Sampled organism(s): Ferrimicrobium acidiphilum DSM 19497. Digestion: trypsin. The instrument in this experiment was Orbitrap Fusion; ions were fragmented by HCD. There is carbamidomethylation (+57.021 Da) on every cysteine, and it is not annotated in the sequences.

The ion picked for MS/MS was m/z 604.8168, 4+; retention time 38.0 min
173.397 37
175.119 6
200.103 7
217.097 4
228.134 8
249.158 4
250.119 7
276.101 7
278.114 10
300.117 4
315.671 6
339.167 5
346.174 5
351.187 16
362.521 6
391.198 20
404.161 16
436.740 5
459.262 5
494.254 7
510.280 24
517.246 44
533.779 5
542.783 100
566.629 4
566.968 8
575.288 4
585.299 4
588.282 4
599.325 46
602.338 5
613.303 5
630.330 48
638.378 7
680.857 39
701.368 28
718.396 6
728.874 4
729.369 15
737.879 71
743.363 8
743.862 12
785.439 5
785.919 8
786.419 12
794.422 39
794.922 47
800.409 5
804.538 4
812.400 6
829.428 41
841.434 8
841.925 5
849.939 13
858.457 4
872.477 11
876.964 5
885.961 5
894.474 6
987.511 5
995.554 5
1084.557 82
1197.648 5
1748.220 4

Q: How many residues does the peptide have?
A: 20 amino acid residues.

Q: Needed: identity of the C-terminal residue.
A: That is arginine (R).

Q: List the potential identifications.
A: M(ox)QQLLAQLNYLPDSFKPTHR (confidence 99%)

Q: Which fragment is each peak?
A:
mz,ion
175.119,y1
200.103,internal AQ
228.134,internal LN
250.119,internal NY-28
276.101,b2
278.114,internal NY
391.198,internal LNY
404.161,b3
436.740,y7^2
494.254,y8^2
510.280,y4
517.246,b4
533.779,y9-18^2
542.783,y9^2
575.288,internal PDSFK
599.325,y10^2
602.338,a5
613.303,b5-17
630.330,b5
638.378,y5
680.857,y11^2
701.368,b6
728.874,y12-18^2
729.369,y12-17^2
737.879,y12^2
785.439,y6
794.422,y13^2
794.922,y13^2+i
812.400,b7-17
829.428,b7
849.939,y14-17^2
858.457,y14^2
872.477,y7
987.511,y8
1084.557,y9
1197.648,y10

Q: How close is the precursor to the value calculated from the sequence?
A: Computed m/z 604.8165, giving +0.5 ppm error.

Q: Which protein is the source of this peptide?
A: L,D-transpeptidase catalytic domain (FEAC_15050, A0A0D8FTX7), residues 151 to 170.

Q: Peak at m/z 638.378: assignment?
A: At m/z 638.378: y5, corresponding to the last 5 residues (KPTHR), charge 1+.

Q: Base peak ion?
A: Assignment for m/z 542.783: y9^2, i.e. the last 9 residues (PDSFKPTHR), charge 2+.